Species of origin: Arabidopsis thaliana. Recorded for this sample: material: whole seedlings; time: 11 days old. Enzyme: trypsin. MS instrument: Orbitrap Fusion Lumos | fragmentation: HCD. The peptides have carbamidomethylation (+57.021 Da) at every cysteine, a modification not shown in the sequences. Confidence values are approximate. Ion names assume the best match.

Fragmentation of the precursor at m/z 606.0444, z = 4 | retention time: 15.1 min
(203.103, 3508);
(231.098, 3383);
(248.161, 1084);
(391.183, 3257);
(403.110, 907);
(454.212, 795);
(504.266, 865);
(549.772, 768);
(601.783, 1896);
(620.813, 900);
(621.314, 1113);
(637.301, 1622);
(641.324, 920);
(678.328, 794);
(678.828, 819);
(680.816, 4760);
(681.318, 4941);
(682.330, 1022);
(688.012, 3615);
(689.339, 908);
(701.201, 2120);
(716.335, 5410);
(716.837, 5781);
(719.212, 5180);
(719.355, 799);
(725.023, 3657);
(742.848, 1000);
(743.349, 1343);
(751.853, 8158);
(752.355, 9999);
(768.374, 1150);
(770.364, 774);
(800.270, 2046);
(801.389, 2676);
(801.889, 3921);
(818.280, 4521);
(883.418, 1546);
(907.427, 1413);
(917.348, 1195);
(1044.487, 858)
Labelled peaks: a2 203.103, b2 231.098, y2 248.161, p-NH3 4+ 601.783, b19 3+ 682.330, y19 3+ 688.012, y12 2+ 689.339, y14 2+ 768.374, y16 2+ 883.418, b10 1044.487
Proposed peptide: TEEPAKTEGTSGEKEEIVEETK (probable, 90%)
Chemical formula: C100H165N25O44 | Calculated mass: 2420.1442 Da | Mass error: +1.8 ppm | Intensity explained: 19% | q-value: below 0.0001 | Neutral mass: 2420.148 Da
Probably mixed in: SGGDDDGDVVAASASAHHEHIKDE (4+, m/z 605.52): y3 391.183, y4 504.266, y5 641.324, b8 719.212, y6 770.364, b9 818.280, y7 907.427, b10 917.348